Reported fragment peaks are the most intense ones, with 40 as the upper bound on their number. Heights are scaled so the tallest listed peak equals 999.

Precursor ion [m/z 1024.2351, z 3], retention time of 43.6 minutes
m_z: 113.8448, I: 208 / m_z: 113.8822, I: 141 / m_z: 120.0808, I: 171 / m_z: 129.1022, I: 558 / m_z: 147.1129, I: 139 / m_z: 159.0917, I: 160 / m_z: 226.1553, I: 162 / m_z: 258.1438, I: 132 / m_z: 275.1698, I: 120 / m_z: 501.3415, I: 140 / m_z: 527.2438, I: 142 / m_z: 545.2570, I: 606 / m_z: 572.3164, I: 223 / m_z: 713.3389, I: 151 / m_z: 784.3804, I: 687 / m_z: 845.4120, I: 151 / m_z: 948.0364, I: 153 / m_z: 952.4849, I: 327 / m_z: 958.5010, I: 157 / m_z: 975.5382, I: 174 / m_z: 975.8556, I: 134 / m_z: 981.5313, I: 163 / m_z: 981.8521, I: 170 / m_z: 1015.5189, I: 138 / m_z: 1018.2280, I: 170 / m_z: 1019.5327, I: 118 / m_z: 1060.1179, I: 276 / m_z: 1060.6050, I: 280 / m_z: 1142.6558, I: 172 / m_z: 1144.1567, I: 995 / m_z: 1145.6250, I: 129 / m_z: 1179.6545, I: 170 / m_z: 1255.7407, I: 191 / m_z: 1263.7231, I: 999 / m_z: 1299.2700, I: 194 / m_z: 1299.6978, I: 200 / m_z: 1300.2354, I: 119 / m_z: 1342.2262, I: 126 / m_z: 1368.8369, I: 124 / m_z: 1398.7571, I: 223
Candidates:
* KSEEAPAAPAPKPDDVVLLEQIRDILQK [90%]
Modifications: none; Calculated monoisotopic mass: 3069.6710 Da; Error: +4.1 ppm; Matched intensity: 69%; Protein match: Large-conductance mechanosensitive channel (mscL, B2UQG9); Protein positions: 105-132; Measured neutral mass: 3069.683 Da
Peak annotations: 147.1129 [y1], 275.1698 [y2], 501.3415 [y4], 1142.6558 [y9], 1255.7407 [y10], 1368.8369 [y11], 1060.1179 [y18++], 1144.1567 [y20++], 1179.6545 [y21++], 1263.7231 [y23++], 981.5313 [y27+++], 545.2570 [b5], 713.3389 [b7], 784.3804 [b8], 952.4849 [b10], 1342.2262 [b25++], 1398.7571 [b26++], 129.1022 [y1-H2O], 258.1438 [y2-NH3], 527.2438 [b5-H2O], 1018.2280 [p-H2O+++], 226.1553 [internal PK]

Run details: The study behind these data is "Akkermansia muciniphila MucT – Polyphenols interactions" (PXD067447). Organism: Akkermansia muciniphila ATCC BAA-835. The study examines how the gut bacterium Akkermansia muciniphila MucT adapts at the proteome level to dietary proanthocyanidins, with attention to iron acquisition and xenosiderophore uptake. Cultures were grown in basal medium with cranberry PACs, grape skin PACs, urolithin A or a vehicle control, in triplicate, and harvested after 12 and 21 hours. The sample: strain: MucT (ATCC BAA-835); material: cells; medium: basal medium; treatment: vehicle control; time: 21 h. Protein digestion was performed with trypsin. MS instrument: Orbitrap Exploris 480 | fragmentation: HCD.